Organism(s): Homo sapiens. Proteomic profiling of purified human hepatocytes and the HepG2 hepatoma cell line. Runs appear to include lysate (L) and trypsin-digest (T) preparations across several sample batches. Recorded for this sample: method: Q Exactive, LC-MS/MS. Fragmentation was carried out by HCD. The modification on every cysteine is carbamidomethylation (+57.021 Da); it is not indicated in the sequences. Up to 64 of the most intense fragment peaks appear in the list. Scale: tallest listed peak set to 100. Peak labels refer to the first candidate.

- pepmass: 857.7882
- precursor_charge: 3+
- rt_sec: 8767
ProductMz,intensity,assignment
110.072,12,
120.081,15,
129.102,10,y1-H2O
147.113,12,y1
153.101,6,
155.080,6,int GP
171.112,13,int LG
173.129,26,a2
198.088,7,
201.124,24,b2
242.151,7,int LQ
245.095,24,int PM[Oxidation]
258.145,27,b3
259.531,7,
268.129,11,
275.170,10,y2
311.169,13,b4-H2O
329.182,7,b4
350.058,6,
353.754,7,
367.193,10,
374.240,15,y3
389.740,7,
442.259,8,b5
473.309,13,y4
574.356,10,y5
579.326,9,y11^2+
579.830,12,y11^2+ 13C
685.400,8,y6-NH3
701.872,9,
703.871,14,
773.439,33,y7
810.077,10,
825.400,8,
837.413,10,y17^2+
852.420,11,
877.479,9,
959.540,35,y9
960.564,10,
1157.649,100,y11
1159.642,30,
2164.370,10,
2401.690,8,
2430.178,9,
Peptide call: SLGALQNLTAGSGPM[Oxidation]PTSVAQTVVQK
Conf.: 0.99
Modifications: oxidation on M15
Formula: C109H187N31O38S
Calculated mass: 2570.3374 Da
Matched intensity: 67%
Bonds covered: 13 of 25
Observed mass: 2570.343 Da
Order taken from the database: S1-L2, Q6-T9, A10-M15, P16-T17, S18-V19, A20-Q21